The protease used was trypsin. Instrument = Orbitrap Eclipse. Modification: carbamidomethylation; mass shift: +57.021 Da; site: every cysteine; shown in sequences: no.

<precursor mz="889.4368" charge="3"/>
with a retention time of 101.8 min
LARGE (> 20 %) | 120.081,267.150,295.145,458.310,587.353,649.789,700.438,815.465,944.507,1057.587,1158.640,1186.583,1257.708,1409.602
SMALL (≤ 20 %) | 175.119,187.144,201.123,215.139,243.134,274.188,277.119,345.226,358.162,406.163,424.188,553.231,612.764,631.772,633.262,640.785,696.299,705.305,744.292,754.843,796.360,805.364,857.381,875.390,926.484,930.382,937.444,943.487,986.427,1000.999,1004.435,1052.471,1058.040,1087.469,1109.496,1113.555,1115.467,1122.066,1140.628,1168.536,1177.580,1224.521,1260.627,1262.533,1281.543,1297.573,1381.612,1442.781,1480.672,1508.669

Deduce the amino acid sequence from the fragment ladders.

Charge 3+ and m/z 889.4368 put the neutral mass of the precursor at 2665.289 Da.

We read the y series from the C-terminus, starting from water plus a proton (19.018):
y1 175.119: +156.101 = R
y2 274.188: +99.069 = V
y3 345.226: +71.038 = A
y4 458.310: +113.084 = L/I
y5 587.353: +129.043 = E
y6 700.438: +113.085 = L/I
y7 815.465: +115.027 = D
y8 944.507: +129.042 = E
y9 1057.587: +113.080 = L/I
y10 1158.640: +101.053 = T
y11 1257.708: +99.068 = V
y13 1442.781: +185.073 = a gap that could be A + N, or G + Q
Taking the last y ion from MH+ leaves 1223.51 = a stretch that the mass alone does not identify

b ions: N-terminus first, starting mass one proton (1.007):
b2 295.145: +294.138 = a mass that would fit F + F
b3 424.188: +129.043 = E
b4 553.231: +129.043 = E
b(n) 937.444: +384.213 = a stretch that the mass alone does not identify
b(n) 1052.471: +115.027 = D
b(n) 1109.496: +57.025 = G
b(n) 1224.521: +115.025 = D
b(n) 1281.543: +57.022 = G
b(n) 1409.602: +128.059 = Q
b(n) 1508.669: +99.067 = V

These singly charged ions give only part of the sequence: <gap 294.138>EE<gap 384.213>DGDGQVTLEDLELAVR. Any L could be I.

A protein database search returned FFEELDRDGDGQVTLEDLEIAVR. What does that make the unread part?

294.138 = FF (calculated 294.137)
384.213 = LDR (calculated 384.212)
Whole peptide: calculated 2665.287 Da, measured 2665.289.

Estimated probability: 0.99
Interpreted peaks: [(175.119, "y(1)"), (274.188, "y(2)"), (345.226, "y(3)"), (458.310, "y(4)"), (587.353, "y(5)"), (700.438, "y(6)"), (815.465, "y(7)"), (944.507, "y(8)"), (1057.587, "y(9)"), (1158.640, "y(10)"), (1257.708, "y(11)"), (1442.781, "y(13)"), (943.487, "y(17) 2+"), (1000.999, "y(18) 2+"), (1122.066, "y(20) 2+"), (1186.583, "y(21) 2+"), (295.145, "b(2)"), (424.188, "b(3)"), (553.231, "b(4)"), (937.444, "b(7)"), (1052.471, "b(8)"), (1109.496, "b(9)"), (1224.521, "b(10)"), (612.764, "b(10) 2+"), (1281.543, "b(11)"), (1409.602, "b(12)"), (705.305, "b(12) 2+"), (1508.669, "b(13)"), (754.843, "b(13) 2+"), (805.364, "b(14) 2+"), (1140.628, "y(10)-H2O"), (1113.555, "y(20)-NH3 2+"), (1177.580, "y(21)-H2O 2+"), (696.299, "b(12)-H2O 2+"), (796.360, "b(14)-H2O 2+"), (267.150, "a(2)"), (1381.612, "a(12)"), (1480.672, "a(13)"), (187.144, "int TL-CO"), (201.123, "int VT"), (215.139, "int TL"), (243.134, "int EL"), (277.119, "int FE"), (358.162, "int ELD"), (406.163, "int FEE"), (120.081, "imm F")]